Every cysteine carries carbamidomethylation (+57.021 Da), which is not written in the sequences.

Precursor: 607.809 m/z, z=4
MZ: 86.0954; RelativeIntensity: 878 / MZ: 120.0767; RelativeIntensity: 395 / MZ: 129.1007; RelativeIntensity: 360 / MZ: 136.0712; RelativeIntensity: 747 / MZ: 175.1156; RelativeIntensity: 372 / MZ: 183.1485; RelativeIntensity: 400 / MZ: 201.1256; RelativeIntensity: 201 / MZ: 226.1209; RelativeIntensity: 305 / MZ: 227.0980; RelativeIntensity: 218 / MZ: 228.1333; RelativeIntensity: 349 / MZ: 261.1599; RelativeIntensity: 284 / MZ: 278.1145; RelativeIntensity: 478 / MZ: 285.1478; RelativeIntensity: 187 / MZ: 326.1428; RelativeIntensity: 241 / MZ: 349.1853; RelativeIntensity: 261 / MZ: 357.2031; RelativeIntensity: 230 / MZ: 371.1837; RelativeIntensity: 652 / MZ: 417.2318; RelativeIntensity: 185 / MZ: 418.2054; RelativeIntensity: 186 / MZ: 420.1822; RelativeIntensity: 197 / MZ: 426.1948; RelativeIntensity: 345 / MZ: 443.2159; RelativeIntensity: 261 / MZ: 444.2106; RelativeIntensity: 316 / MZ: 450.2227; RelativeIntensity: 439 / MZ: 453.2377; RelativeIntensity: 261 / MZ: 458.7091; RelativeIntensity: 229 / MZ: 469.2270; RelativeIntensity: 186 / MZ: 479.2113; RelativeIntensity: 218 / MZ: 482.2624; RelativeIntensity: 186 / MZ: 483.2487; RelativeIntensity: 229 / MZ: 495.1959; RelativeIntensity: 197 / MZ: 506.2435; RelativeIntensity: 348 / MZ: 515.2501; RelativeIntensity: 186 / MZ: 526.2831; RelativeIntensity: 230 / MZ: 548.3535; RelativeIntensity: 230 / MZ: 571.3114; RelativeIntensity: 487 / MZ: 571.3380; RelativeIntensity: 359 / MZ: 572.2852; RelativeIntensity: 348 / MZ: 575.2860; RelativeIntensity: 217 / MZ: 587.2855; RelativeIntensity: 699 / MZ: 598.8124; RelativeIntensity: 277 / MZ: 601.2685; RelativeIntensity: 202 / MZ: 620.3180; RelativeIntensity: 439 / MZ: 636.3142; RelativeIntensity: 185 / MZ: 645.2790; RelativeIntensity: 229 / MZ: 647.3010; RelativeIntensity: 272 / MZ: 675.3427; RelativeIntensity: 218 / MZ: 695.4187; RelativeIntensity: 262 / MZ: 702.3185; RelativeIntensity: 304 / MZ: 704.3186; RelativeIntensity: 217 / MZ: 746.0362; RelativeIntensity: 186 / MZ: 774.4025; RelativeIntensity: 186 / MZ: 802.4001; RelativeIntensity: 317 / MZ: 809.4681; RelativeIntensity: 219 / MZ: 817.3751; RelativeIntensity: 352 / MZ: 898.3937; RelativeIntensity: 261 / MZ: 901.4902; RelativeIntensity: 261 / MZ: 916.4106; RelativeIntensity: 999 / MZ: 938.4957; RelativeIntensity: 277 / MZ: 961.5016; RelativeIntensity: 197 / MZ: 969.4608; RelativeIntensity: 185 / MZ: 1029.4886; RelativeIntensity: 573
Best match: YNLDLTNLNQPLLDVDHTSSR (probable, 90%)
Mods: none | Theoretical neutral mass: 2427.2030 Da | Bonds covered: 9 of 20 | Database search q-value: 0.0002 | From protein: Endoribonuclease Dicer (DICER1, Q9UPY3) | Residues: 976-996 | Protein's organism: Homo sapiens | Stretches of unproven order: Y1-N2, L3-Q10, P11-L12, D14-V15
Peak assignments: 86.0954 is immonium L/I, 175.1156 is y1+, 278.1145 is b2+, 285.1478 is y5-H2O++, 326.1428 is internal HTS, 349.1853 is y3+, 443.2159 is internal LDVD, 444.2106 is internal DLTN, 450.2227 is y4+, 458.7091 is y8++, 506.2435 is y9-H2O++, 515.2501 is y9++, 587.2855 is y5+, 620.3180 is y11++, 675.3427 is y12-H2O++, 702.3185 is y6+, 817.3751 is b7-NH3+, 898.3937 is y8-H2O+, 916.4106 is y8+, 1029.4886 is y9+

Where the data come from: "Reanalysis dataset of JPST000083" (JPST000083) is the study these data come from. The sample was sourced from Homo sapiens. Sample details: strain: 414C2 induced pluripotent stem cell line; material: cells. The proteins underwent trypsin digestion. The experiment used TripleTOF 5600 as its mass spectrometer.